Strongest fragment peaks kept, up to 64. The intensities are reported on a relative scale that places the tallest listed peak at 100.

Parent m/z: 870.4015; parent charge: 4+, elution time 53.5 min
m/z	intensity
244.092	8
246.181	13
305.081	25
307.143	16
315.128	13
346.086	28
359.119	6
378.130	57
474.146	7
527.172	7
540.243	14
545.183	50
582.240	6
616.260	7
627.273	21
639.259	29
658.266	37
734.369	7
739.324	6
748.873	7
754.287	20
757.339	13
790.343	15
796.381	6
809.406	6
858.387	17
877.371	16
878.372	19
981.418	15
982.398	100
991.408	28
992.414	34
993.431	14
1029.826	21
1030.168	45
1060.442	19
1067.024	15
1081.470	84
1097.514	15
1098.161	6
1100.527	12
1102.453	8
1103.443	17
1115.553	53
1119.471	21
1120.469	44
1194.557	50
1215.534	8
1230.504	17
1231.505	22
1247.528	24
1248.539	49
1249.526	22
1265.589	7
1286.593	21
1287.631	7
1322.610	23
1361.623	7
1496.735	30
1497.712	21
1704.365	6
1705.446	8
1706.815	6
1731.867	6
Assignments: y2 (246.18); b2 (305.08); y13^2 (748.87); y7 (809.41); y28^3 (1029.83); y28^3 13C (1030.17); y19^2 (1067.02); y9 (1100.53); y20^2 (1115.55); y11 (1286.59); y13 (1496.74)
Possible peptides:
1. [Acetyl]-M[Oxidation]DSPLNDGSHHPPPHAPHPLADYQFSAEEVK	highly likely
Mods: acetylation on the N-terminus and oxidation on M1
Calculated monoisotopic mass: 3477.5684 Da
Precursor mass error: +2.4 ppm
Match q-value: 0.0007
Source protein: OCIA domain-containing protein 1 (asrij, Q9W1X9)
Location: 1-31
Taxon: Drosophila melanogaster
Observed mass: 3477.577 Da
Residues whose order the peaks leave open: M1-D2, P4-H11, P13-H18, P19-L20, A21-D22, Y23-Q24, F25-E29, V30-K31

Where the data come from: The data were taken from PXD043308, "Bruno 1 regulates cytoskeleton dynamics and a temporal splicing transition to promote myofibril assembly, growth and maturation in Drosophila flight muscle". Organism of origin: Drosophila melanogaster. Conditions of this sample: material: flight muscle. Cleaved with trypsin. Recorded with HCD fragmentation (instrument: Q Exactive HF).